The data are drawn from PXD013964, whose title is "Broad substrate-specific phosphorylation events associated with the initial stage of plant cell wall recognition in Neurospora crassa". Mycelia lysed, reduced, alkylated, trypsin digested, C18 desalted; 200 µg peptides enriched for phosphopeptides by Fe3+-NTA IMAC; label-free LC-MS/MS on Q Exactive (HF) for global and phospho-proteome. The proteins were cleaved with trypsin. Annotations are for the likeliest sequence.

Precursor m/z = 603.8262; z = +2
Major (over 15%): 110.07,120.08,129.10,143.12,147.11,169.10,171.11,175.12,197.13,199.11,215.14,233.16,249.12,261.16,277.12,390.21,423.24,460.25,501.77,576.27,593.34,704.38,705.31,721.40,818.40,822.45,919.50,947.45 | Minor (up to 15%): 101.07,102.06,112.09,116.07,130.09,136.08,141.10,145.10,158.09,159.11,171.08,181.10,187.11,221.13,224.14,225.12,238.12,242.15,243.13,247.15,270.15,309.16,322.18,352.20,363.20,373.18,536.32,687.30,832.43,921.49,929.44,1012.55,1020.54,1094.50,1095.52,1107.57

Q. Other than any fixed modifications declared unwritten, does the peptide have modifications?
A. No, none.

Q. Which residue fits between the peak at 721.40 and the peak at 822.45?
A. Measured gap 101.05 versus residue mass 101.05: a match to threonine (T).

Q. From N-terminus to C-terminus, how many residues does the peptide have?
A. The peptide is 11 residues long.

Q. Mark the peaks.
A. 175.12 [y1 +R] | 322.18 [y2 +F] | 423.24 [y3 +T] | 536.32 [y4 +I] | 593.34 [y5 +G] | 721.40 [y6 +Q] | 822.45 [y7 +T] | 919.50 [y8 +P] | 460.25 [y8++] | 1020.54 [y9 +T] | 1107.57 [y10 +S] | 187.11 [b2 +VS] | 158.09 [y1-NH3] | 704.38 [y6-NH3] | 352.20 [y6-H2O++] | 501.77 [y9-H2O++] | 169.10 [b2-H2O] | 270.15 [b3-H2O] | 159.11 [a2] | 143.12 [internal GI-CO] | 171.11 [internal GI] | 181.10 [internal TP-H2O] | 197.13 [internal IT-H2O] | 199.11 [internal TP] | 215.14 [internal IT] | 221.13 [internal TF-CO] | 249.12 [internal TF] | 101.07 [imm. Q] | 112.09 [imm. R-NH3] | 120.08 [imm. F]

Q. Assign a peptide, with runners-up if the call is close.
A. VSTPTQGITFR
Conf.: 99%
Also possible: -

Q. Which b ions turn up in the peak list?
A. b2.